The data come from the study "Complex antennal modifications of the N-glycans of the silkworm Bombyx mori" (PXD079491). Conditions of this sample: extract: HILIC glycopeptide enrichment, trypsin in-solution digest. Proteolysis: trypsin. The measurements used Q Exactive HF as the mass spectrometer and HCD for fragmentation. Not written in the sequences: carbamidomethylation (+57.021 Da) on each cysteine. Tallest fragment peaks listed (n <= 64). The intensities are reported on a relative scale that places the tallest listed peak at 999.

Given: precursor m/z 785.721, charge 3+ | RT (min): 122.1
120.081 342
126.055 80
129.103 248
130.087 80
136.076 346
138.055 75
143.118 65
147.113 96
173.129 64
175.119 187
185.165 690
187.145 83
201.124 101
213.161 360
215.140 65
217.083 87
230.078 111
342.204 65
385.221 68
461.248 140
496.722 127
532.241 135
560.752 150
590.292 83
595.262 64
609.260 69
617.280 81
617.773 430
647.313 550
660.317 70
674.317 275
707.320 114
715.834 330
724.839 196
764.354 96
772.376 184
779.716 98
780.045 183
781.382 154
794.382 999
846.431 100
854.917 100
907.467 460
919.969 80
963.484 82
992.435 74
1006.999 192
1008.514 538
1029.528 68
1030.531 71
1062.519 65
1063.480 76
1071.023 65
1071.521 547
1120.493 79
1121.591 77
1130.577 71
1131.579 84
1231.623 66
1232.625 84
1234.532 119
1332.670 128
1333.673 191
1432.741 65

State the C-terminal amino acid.
Arginine, symbol R.

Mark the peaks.
175.119 -> y1+ +R | 461.248 -> y5+ | 590.292 -> y6+ +E | 647.313 -> y7+ +G | 794.382 -> y8+ +F | 907.467 -> y9+ +I | 1008.514 -> y10+ +T | 1121.591 -> y11+ +L | 1006.999 -> y20++ | 230.078 -> b2+ +DN | 617.280 -> b5+ +IHH | 764.354 -> b6+ +F | 992.435 -> b9+ +GGN | 496.722 -> b9++ | 1063.480 -> b10+ +A | 532.241 -> b10++ | 1120.493 -> b11+ +G | 560.752 -> b11++ | 1234.532 -> b12+ +N | 617.773 -> b12++ | 674.317 -> b13++ +L | 724.839 -> b14++ +T | 781.382 -> b15++ +I | 854.917 -> b16++ +F | 609.260 -> b12-NH3++ | 715.834 -> b14-H2O++ | 772.376 -> b15-H2O++ | 779.716 -> parent-H2O+++ | 780.045 -> parent-NH3+++ | 187.145 -> internal-LT-CO | 215.140 -> internal-LT | 217.083 -> internal-ES | 120.081 -> imm(F)

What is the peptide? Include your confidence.
DNIHHFGGNAGNLTIFGESAGAR
Confidence: 99%
Likely interfering peptide: LVESSFTSAVTTTTSEDVITHK, 3+, precursor 785.07. Ions: 147.113 -> y1+ | 213.161 -> b2+ | 342.204 -> b3+ | 385.221 -> y3+ | 1029.528 -> y9+ | 1130.577 -> y10+ | 1231.623 -> y11+ | 1332.670 -> y12+